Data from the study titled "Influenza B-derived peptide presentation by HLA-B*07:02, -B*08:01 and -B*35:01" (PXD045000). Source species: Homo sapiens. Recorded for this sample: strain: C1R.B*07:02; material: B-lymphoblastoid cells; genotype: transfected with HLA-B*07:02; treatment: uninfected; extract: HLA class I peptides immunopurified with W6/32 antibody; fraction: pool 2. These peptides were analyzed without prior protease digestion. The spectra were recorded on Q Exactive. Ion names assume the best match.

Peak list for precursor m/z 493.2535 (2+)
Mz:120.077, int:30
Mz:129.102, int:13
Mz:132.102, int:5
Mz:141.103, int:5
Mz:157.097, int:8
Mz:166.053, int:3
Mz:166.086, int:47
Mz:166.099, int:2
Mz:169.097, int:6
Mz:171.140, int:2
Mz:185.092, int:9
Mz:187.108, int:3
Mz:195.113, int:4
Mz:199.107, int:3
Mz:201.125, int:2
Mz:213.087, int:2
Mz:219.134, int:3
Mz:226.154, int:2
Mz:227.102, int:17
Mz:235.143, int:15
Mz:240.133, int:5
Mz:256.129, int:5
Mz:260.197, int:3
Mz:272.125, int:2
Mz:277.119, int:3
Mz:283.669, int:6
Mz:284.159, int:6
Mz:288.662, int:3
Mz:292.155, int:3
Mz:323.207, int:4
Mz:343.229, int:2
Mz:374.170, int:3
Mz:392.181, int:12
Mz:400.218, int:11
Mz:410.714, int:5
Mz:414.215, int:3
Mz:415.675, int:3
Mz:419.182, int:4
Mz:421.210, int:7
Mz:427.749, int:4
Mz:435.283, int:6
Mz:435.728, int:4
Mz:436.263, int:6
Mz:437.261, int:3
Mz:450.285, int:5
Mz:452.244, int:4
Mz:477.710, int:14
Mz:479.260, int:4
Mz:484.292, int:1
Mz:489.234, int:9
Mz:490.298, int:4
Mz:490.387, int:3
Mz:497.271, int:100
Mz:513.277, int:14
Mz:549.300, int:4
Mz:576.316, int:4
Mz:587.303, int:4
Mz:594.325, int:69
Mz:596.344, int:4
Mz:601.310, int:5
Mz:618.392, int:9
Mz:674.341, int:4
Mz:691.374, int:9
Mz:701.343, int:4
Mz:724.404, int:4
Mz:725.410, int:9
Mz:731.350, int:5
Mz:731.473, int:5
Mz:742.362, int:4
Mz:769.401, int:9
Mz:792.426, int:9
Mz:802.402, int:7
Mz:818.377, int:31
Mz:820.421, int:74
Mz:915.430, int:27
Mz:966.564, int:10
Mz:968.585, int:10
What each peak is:
- PS-CO internal, 157.10
- y1, 166.09
- PS internal, 185.09
- PP internal, 195.11
- PE-CO internal, 199.11
- b2, 226.15
- PE internal, 227.10
- b5-H2O^2, 240.13
- PSS internal, 272.13
- y2-H2O, 277.12
- b6-H2O^2, 288.66
- y3-H2O, 374.17
- y3, 392.18
- b4, 400.22
- b8^2, 410.71
- PPPE internal, 421.21
- b5-H2O, 479.26
- y4, 489.23
- b5, 497.27
- b6-H2O, 576.32
- b6, 594.33
- b7, 691.37
- a8, 792.43
- b8-H2O, 802.40
- b8, 820.42
Sequence: KPSSPPPEF (prob. 99%)
Monoisotopic mass: 984.4916 Da | Precursor error: +0.8 ppm | Cleavages seen: 6 of 8 | From protein: Zinc transporter 6 (SLC30A6, Q6NXT4) | Taxon: Homo sapiens | Neutral mass: 984.492 Da